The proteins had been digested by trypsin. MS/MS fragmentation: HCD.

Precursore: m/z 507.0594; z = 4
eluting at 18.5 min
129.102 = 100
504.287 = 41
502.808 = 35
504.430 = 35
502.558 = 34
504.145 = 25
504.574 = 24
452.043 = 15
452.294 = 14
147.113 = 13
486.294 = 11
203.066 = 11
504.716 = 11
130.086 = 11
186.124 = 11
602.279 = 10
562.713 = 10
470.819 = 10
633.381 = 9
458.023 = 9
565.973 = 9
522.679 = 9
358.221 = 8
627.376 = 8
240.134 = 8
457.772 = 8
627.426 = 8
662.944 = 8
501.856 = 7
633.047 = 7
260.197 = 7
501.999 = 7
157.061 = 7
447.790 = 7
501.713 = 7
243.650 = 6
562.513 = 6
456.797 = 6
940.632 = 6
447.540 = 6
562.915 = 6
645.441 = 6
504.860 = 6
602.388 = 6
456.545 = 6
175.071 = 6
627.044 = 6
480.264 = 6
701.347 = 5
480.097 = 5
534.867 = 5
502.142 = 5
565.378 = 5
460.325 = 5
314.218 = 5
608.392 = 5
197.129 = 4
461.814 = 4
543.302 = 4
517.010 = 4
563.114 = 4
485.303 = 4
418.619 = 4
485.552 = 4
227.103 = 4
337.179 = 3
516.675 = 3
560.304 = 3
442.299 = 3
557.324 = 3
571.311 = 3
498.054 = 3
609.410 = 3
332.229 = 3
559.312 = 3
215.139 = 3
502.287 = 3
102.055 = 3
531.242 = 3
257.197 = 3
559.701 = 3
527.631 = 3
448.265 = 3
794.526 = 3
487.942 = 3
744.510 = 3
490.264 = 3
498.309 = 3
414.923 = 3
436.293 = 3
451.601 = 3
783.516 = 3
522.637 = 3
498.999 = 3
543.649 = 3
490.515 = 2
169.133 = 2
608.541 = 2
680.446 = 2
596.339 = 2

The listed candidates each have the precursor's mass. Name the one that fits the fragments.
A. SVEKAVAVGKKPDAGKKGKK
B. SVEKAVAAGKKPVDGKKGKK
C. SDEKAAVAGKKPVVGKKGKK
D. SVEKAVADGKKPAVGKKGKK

C fits best.

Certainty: firm, 99%
Peak annotations: 102.055 is immonium E; 129.102 is y1-18; 130.086 is y1-17; 147.113 is y1; 175.071 is a2; 203.066 is b2; 257.197 is y2-18; 314.218 is y9^3; 332.229 is y3; 418.619 is y12^3; 442.299 is y13^3; 456.545 is y18^4; 456.797 is y18^4 13C; 460.325 is y4; 470.819 is y9^2; 485.303 is y19^4; 485.552 is y19^4 13C; 498.999 is y15^3; 502.558 is precursor-18^4; 502.808 is precursor-17^4; 522.637 is b16^3; 522.679 is y16^3; 531.242 is b5; 534.867 is y10^2; 543.302 is b11^2; 565.378 is y17^3; 602.279 is b6; 608.392 is y18^3; 609.410 is PVVGKK internal; 627.044 is b19^3; 627.376 is b19^3 13C; 627.426 is y12^2; 645.441 is y6; 662.944 is y13^2; 701.347 is b7; 744.510 is y7; 783.516 is y16^2; 940.632 is y9